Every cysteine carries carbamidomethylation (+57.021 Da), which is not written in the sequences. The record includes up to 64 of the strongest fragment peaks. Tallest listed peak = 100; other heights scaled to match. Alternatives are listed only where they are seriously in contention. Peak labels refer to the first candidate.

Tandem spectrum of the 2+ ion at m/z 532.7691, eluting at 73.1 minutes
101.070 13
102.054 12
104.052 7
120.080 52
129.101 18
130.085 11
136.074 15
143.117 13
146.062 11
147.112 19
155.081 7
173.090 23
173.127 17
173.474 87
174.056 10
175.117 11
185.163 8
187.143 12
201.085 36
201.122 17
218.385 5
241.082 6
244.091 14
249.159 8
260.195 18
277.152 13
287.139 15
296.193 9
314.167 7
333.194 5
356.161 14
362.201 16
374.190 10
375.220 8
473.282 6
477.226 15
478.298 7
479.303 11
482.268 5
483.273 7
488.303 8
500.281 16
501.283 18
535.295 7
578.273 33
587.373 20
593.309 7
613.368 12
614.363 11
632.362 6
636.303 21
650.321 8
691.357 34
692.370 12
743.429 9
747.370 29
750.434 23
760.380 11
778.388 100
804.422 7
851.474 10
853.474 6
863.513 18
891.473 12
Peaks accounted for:
  147.112 y1 +K
  362.201 y3 +SQ
  477.226 y4 +D
  578.273 y5 +T
  691.357 y6 +L
  778.388 y7 +S
  891.473 y8 +I
  174.056 b1 +(ac)-M
  287.139 b2 +I
  129.101 y1-H2O
  130.085 y1-NH3
  760.380 y7-H2O
  356.161 b3-H2O
  146.062 a1
  101.070 immonium Q
  104.052 immonium M
Best candidate: (ac)-MISLTDSQK
Confidence in the match: 99%
Modified residues: acetylation on the N-terminus; Chemical formula: C44H77N11O17S; Theoretical neutral mass: 1063.5220 Da; Precursor error: +1.6 ppm; Bond coverage: 7 of 8; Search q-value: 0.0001

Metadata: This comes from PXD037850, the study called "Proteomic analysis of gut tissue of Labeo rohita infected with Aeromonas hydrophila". Organism of origin: Labeo rohita. Recorded for this sample: material: intestine tissue; treatment: vehicle (PBS injection); time: 48 hours post infection. Cleaved with trypsin. MS2 spectra: HCD, acquired on Orbitrap Fusion.